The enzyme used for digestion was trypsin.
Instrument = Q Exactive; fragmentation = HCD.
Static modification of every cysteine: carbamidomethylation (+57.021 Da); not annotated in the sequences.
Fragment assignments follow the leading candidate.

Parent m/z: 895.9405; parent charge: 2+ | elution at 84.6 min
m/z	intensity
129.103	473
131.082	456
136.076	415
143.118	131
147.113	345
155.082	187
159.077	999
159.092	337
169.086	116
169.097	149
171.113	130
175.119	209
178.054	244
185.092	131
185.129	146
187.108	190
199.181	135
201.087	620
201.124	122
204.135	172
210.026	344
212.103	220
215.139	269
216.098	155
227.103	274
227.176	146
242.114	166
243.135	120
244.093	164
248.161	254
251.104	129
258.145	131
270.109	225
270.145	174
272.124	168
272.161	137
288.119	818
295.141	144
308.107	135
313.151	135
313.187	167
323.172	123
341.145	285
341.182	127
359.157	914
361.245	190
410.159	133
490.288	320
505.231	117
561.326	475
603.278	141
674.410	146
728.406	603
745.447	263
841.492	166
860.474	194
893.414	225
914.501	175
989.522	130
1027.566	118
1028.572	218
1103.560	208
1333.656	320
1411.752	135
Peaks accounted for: 147.11 -> y1 +K; 248.16 -> y2 +T; 361.25 -> y3 +L; 490.29 -> y4 +E; 561.33 -> y5 +A; 674.41 -> y6 +I; 745.45 -> y7 +A; 860.47 -> y8 +D; 989.52 -> y9 +E; 1103.56 -> y10 +N; 1333.66 -> y12 +TE; 159.08 -> b2 +SA; 288.12 -> b3 +E; 129.10 -> y1-H2O; 270.11 -> b3-H2O; 131.08 -> a2; 272.16 -> internal VAT
Possible sequences:
- SAEVATENEDAIAELTK | 80%
- SAEAVTENEDAIAELTK | 20%
Precursor neutral mass: 1789.866 Da